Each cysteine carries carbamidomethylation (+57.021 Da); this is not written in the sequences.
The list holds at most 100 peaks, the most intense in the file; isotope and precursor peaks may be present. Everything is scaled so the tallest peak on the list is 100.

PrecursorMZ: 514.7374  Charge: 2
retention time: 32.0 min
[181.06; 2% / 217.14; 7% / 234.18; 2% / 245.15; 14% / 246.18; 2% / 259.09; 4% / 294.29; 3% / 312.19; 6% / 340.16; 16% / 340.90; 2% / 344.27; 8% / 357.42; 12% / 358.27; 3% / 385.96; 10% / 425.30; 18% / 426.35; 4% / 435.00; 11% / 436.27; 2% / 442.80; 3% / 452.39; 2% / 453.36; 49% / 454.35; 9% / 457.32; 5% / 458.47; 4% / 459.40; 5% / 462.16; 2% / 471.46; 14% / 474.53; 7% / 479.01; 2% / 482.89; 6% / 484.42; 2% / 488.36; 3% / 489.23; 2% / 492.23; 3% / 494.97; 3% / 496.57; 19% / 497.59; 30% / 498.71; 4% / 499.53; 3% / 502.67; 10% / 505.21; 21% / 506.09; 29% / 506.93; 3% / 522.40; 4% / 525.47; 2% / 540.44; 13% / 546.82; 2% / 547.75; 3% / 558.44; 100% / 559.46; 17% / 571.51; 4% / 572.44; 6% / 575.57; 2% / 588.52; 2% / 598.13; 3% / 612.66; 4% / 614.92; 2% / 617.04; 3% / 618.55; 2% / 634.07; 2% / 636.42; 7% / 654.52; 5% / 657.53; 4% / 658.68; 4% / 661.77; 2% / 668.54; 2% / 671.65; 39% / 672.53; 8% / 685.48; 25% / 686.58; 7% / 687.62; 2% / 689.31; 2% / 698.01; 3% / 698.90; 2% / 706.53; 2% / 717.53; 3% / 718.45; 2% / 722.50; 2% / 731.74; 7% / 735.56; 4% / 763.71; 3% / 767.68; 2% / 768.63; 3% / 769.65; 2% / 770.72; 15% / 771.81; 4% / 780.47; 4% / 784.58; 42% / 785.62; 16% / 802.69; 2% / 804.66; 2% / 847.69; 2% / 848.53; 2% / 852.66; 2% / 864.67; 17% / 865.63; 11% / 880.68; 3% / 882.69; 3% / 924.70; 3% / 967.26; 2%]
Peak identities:
294.29  y2 +FK
457.32  y3 +Y
571.51  y4 +N
685.48  y5 +N
784.58  y6 +V
245.15  b2 +DE
344.27  b3 +V
572.44  b5 +NN
735.56  b6 +Y
864.67  b7-H2O
217.14  a2
506.09  p-H2O 2+
686.58  y5 isotope
785.62  y6 isotope
865.63  b7-H2O isotope
Candidates:
1. DEVNNYFK, 98%
Error: -0.8 ppm; Matched intensity: 25%; Bonds covered: 5 of 7; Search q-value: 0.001; Termini: one end was not made by the enzyme

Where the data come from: The study covers Mycoplasmoides genitalium G37 and Mycoplasma mycoides subsp. capri str. GM12. Conditions of this sample: strain: JCVI-Syn3A; material: membrane-enriched cell fraction; genotype: synthetic minimal genome; medium: SP4 medium with 3 mg/mL maltose; time: stationary phase; extract: trypsin/Lys-C digest, C18 cleanup. enzyme=trypsin. Instrument used: LTQ Orbitrap Velos Pro. The fragment scans are low resolution (about ±0.5 m/z).